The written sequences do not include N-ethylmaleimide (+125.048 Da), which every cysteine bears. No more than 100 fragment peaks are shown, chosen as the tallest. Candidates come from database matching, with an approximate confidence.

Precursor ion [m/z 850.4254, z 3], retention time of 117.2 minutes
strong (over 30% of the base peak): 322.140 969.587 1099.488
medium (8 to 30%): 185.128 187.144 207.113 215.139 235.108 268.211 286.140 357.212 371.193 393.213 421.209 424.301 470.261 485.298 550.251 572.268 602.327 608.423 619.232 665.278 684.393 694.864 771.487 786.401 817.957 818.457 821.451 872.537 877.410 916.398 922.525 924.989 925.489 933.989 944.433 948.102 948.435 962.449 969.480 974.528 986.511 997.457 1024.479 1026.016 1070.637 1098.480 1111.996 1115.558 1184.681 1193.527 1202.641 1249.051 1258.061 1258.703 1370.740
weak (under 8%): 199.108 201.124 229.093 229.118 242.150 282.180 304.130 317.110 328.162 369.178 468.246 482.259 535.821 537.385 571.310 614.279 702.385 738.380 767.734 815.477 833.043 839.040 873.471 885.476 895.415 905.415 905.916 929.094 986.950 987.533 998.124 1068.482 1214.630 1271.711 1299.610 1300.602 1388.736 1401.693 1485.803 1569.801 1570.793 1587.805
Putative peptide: TGYVEDPTVSNDSNTPTYALGVLK[Label:13C(6)15N(2)]
Conf.: firm
Precursor mass error: +4.7 ppm | Explained intensity: 37% | Observed mass: 2548.254 Da | Order not shown by the fragments: T1-Y3, P7-V9, S10-D12, G21-V22, L23-K24
Peak labels:
internal ALG 242.15
y2 268.21
b3-H2O 304.13
internal SND 317.11
b3 322.14
a4 393.21
b4 421.21
y4 424.30
y9++ 485.30
y10++ 535.82
y5 537.39
b5 550.25
y6 608.42
internal PTVSND 614.28
b6 665.28
y7 771.49
y8 872.54
y18-H2O++ 933.99
b9-H2O 944.43
b9 962.45
y9 969.59
y10 1070.64
y11 1184.68
y12 1271.71
y15-H2O 1569.80
y15-NH3 1570.79
y15 1587.81

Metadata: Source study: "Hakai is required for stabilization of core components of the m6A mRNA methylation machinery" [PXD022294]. Sample species: Drosophila melanogaster. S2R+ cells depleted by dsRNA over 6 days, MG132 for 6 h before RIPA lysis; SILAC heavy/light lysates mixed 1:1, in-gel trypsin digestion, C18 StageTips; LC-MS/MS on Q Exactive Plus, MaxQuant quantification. Recorded for this sample: strain: S2R+; material: cells; silac mix: Hakai knockdown (heavy) vs lacZ control knockdown (light), forward. Enzyme used for proteolysis: trypsin. Spectra were recorded on Q Exactive Plus using HCD fragmentation.